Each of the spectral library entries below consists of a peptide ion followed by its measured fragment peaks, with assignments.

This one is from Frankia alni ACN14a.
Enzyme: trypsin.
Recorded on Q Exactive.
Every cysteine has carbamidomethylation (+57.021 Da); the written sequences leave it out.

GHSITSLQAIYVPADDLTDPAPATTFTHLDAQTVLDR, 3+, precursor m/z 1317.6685
2681.300|11 "y25"
2069.032|9 "y19"
1997.989|12 "b19"
1956.988|13
1954.003|92 "y18"
1785.921|61 "y16"
1780.866|9
1619.811|13 "y30-NH3^2"
1617.826|14 "y14"
1564.290|10 "y29^2"
1528.768|8 "y28^2"
1516.774|17 "y13"
1472.228|16 "y27^2"
1415.725|18 "y12"
1390.696|13 "y26^2"
1341.160|61 "y25^2"
1270.679|100 "b12"
1268.659|25 "y11"
1252.667|13 "b12-H2O"
1199.606|11 "y22^2"
1171.610|49 "b11"
1167.611|28 "y10"
1153.589|10 "b11-H2O"
1143.603|7
1142.092|9 "y21^2"
1035.016|8 "y19^2"
1030.553|27 "y9"
1008.546|73 "b10"
991.538|8
990.547|11
980.550|7 "a10"
977.506|93 "y18^2"
968.502|8 "y18-H2O^2"
917.468|31 "y8"
897.434|8
896.455|27
895.462|59 "b9"
893.460|65 "y16^2"
877.454|14 "b9-H2O"
827.378|13
824.426|36 "b8"
806.415|10 "b8-H2O"
802.441|50 "y7"
728.308|75
710.298|15
696.367|25 "b7"
678.356|26 "b7-H2O"
668.372|8 "a7"
660.344|8
613.281|7 "int PADDLT"
603.345|11 "y5"
595.270|7
584.301|7
583.283|15 "b6"
565.272|13 "b6-H2O"
512.234|12 "int PADDL"
496.251|13 "b5"
478.240|11 "b5-H2O"
403.230|12 "y3"
399.150|20 "int PADD"
395.203|9 "b4"
377.192|18 "b4-H2O"
284.124|10 "int PAD"
282.119|26 "b3"
Reliability: 99%